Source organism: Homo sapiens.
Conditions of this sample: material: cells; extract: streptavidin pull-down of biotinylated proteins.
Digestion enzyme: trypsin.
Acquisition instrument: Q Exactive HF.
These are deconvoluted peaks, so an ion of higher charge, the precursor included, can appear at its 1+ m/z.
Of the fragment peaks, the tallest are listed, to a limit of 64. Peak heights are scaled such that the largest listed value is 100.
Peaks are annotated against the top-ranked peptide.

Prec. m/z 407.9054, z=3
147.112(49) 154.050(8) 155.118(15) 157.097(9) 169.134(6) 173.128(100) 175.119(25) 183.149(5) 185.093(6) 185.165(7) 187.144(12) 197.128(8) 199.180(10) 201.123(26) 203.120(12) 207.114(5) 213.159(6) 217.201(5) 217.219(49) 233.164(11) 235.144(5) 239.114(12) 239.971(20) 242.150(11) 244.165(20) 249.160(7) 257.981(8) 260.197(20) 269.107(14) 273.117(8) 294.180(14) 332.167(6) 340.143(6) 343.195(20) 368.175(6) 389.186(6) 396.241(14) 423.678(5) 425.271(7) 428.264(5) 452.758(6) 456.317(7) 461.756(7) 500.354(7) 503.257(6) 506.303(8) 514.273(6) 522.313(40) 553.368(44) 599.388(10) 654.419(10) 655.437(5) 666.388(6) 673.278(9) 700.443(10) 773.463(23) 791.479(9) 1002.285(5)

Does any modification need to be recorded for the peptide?
None.

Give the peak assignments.
mz,ion
147.112,y1 +K
260.197,y2 +L
456.317,y4 +PV
553.368,y5 +P
654.419,y6 +T
791.479,y7 +H
396.241,y7^2
201.123,b2 +SL
773.463,y7-H2O
452.758,y8-H2O^2
173.128,a2
294.180,internal PPV
368.175,internal VMH

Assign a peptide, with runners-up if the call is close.
SLVMHTPPVLK
Reliability: almost certain

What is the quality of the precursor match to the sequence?
With a calculated m/z of 407.9056, the error comes to -0.6 ppm.